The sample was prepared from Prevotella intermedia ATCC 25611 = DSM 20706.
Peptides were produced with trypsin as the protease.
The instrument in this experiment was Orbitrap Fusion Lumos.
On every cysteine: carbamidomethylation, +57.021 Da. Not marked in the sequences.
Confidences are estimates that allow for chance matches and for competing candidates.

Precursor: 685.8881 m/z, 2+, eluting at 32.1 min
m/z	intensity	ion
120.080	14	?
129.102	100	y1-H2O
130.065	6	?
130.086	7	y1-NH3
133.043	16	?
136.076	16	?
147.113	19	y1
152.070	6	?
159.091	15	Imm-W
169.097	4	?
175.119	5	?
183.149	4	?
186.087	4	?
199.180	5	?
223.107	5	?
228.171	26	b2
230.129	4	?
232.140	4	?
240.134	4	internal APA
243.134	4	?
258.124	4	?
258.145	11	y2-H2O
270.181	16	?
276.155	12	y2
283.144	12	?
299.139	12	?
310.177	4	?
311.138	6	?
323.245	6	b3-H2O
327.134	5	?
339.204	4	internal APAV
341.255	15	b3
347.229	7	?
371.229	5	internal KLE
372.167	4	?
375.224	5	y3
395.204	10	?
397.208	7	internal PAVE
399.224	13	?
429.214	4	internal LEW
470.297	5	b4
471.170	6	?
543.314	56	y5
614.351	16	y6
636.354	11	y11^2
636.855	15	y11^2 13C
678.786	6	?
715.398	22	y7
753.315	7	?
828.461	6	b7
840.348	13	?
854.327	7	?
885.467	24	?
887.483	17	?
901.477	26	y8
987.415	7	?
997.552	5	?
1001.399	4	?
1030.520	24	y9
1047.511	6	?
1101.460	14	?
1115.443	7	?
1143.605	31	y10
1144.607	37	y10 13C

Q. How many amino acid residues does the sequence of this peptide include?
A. It has 12 residues.

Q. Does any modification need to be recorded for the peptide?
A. The answer is no.

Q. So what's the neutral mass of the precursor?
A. The m/z less the proton mass (1.00728), all multiplied by 2, is 1369.762 Da.

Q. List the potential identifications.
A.
1. VKLEWTAPAVEK, probability 99%

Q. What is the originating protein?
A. Adhesin (D2S45_10700, A0A424Z5K7), residues 684 to 695 (other genes whose proteins hold it: 10).

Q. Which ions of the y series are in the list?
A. y1, y2, y3, y5, y6, y7, y8, y9, y10 and y11.

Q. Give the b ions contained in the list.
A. b2, b3, b4 and b7.

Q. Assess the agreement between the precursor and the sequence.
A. Theoretical m/z 685.8876; mass error +0.8 ppm.